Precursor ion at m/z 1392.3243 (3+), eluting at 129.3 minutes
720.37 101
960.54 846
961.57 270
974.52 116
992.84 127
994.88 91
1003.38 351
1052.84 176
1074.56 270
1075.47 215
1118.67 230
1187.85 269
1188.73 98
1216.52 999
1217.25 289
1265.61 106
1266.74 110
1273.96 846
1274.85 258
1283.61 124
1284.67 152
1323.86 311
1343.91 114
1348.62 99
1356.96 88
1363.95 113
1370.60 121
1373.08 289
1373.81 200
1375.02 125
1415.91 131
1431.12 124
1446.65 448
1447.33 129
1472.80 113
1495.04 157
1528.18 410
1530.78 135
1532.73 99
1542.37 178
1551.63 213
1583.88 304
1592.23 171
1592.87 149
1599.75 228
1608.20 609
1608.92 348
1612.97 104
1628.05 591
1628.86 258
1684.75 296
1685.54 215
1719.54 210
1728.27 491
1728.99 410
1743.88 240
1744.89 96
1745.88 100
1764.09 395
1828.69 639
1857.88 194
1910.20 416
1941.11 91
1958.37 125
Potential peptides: no reliable match

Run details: Sample: Staphylococcus aureus subsp. aureus str. Newman. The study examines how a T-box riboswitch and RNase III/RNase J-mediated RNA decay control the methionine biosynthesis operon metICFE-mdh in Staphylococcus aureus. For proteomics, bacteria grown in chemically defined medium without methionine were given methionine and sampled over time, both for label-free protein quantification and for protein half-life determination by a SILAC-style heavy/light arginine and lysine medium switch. Experimental condition: strain: Newman; material: cells; medium: chemically defined medium without methionine; treatment: methionine addition after methionine deprivation; dose: 10 mM methionine; time: 240 min after methionine addition; method: Orbitrap Elite, label-free. Protein digestion was performed with trypsin. Acquired with CID fragmentation. The fragment scans are low resolution (about ±0.5 m/z).